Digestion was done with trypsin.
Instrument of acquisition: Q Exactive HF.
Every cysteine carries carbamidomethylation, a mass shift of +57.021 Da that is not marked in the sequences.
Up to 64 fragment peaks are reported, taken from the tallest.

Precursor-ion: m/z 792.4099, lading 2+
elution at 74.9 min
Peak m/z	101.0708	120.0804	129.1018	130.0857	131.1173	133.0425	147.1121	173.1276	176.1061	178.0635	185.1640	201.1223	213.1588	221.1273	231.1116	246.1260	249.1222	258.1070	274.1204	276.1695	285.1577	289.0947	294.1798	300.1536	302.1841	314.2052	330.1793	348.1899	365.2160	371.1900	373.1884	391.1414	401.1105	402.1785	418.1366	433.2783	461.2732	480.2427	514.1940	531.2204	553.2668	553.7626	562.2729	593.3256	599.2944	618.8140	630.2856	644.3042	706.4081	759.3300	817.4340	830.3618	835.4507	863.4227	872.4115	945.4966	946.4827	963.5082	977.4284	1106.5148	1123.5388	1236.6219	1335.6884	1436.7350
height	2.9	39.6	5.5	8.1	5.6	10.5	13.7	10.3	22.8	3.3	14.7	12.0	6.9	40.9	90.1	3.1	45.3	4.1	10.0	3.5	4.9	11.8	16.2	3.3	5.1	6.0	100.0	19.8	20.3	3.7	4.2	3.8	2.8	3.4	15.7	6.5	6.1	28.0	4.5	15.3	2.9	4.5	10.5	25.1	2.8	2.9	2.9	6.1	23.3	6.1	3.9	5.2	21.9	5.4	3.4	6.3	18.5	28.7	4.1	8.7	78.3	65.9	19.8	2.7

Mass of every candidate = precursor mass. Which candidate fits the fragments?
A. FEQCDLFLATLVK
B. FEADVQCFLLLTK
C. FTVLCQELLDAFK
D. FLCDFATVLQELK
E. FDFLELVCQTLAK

C.

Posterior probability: 99%
Peak annotations:
| m/z | ion |
|---|---|
| 101.0708 | Q immonium |
| 120.0804 | F immonium |
| 129.1018 | y1-H2O |
| 130.0857 | y1-NH3 |
| 133.0425 | C(cam) immonium |
| 147.1121 | y1 |
| 173.1276 | TV-CO internal |
| 185.1640 | VL-CO internal |
| 201.1223 | TV internal |
| 213.1588 | VL internal |
| 221.1273 | a2 |
| 231.1116 | b2-H2O |
| 246.1260 | LC-CO internal |
| 249.1222 | b2 |
| 258.1070 | QE internal |
| 274.1204 | LC internal |
| 276.1695 | y2-H2O |
| 289.0947 | CQ internal |
| 294.1798 | y2 |
| 300.1536 | LDA internal |
| 314.2052 | TVL internal |
| 330.1793 | b3-H2O |
| 348.1899 | b3 |
| 365.2160 | y3 |
| 371.1900 | QEL internal |
| 373.1884 | VLC internal |
| 402.1785 | LCQ internal |
| 418.1366 | CQE internal |
| 433.2783 | a4 |
| 461.2732 | b4 |
| 480.2427 | y4 |
| 531.2204 | LCQE internal |
| 553.2668 | y9-H2O++ |
| 553.7626 | y9-NH3++ |
| 562.2729 | y9++ |
| 593.3256 | y5 |
| 618.8140 | y10++ |
| 706.4081 | y6 |
| 817.4340 | y7-H2O |
| 835.4507 | y7 |
| 945.4966 | y8-H2O |
| 946.4827 | y8-NH3 |
| 963.5082 | y8 |
| 1106.5148 | y9-NH3 |
| 1123.5388 | y9 |
| 1236.6219 | y10 |
| 1335.6884 | y11 |
| 1436.7350 | y12 |